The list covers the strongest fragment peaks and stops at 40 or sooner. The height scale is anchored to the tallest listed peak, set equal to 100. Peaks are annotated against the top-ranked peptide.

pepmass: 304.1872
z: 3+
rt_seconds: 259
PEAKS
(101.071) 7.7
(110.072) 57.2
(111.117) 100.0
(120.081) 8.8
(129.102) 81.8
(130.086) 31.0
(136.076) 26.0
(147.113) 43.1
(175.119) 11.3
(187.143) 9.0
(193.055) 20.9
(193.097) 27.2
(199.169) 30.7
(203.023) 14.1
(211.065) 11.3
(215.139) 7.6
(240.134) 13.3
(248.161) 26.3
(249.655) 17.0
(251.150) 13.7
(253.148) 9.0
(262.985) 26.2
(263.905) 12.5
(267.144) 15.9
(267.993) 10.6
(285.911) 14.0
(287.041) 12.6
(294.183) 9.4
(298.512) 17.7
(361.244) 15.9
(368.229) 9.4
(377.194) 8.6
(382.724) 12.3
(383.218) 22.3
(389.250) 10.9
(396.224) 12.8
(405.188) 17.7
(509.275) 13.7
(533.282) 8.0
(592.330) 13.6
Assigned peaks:
mz,ion
147.113,y1+
248.161,y2+
361.244,y3+
249.655,y4++
382.724,b7++
129.102,y1-H2O+
130.086,y1-NH3+
383.218,y7-NH3++
240.134,b2-NH3+
120.081,b2-H2O++
396.224,b4-NH3+
533.282,b5-NH3+
267.144,b5-NH3++
298.512,precursor-NH3+++
101.071,imm Q
110.072,imm H
Suggested sequence: KQGVHLTK - confident, 99%
PTMs: none | Formula: C40H71N13O11 | Theoretical neutral mass: 909.5396 Da | Precursor error: +0.2 ppm | Explained intensity: 47% | Cleavages seen: 4 of 7 | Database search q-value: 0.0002 | From protein: Complement C4-B (LOC106581002, A0A1S3NRS7) | Organism: Salmo salar | Observed mass: 909.540 Da | Residues whose order the peaks leave open: K1-V4

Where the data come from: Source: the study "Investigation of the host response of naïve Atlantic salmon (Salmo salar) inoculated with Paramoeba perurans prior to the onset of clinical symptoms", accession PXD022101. Origin (species): Salmo salar. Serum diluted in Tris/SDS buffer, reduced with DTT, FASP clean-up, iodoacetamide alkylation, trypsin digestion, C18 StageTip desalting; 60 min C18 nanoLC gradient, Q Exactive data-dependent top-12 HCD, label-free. Enzyme: trypsin. Spectra were recorded on Q Exactive using HCD fragmentation.